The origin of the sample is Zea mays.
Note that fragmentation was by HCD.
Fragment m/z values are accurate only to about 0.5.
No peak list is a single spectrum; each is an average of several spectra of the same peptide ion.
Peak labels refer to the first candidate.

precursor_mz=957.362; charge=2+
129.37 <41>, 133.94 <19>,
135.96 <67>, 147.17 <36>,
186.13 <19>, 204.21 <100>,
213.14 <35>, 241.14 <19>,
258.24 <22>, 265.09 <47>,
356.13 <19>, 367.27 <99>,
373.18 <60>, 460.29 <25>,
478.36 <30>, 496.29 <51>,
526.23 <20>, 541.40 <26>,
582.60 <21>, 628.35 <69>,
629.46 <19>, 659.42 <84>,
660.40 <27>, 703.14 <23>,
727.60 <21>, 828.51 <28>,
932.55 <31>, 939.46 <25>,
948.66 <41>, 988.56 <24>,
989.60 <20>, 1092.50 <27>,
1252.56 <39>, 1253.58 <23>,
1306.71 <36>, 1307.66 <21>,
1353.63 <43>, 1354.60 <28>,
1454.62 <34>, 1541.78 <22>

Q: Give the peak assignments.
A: [(204.21, "y2"), (367.27, "y3"), (659.42, "y5"), (135.96, "Y immonium"), (373.18, "b3"), (496.29, "y4"), (1353.63, "y10"), (948.66, "precursor-H2O^2+"), (1252.56, "y9"), (147.17, "y1"), (1454.62, "y11"), (932.55, "y7"), (478.36, "y4-H2O"), (1354.60, "y10 isotope"), (660.40, "y5 isotope"), (1092.50, "y8"), (460.29, "b4"), (1253.58, "y9 isotope"), (1541.78, "y12"), (258.24, "b2"), (186.13, "y2-H2O"), (241.14, "b2-NH3"), (356.13, "b3-NH3")]

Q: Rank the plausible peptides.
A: C[Carbamidomethyl]PDSTTC[Carbamidomethyl]C[Carbamidomethyl]C[Carbamidomethyl]IYEYGK
How sure: 99%

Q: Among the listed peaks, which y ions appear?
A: y1, y2, y3, y4, y5, y7, y8, y9, y10, y11 and y12.

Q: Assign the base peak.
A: At m/z 204.21 the ion is y2, which denotes the last 2 residues (GK), charge 1+.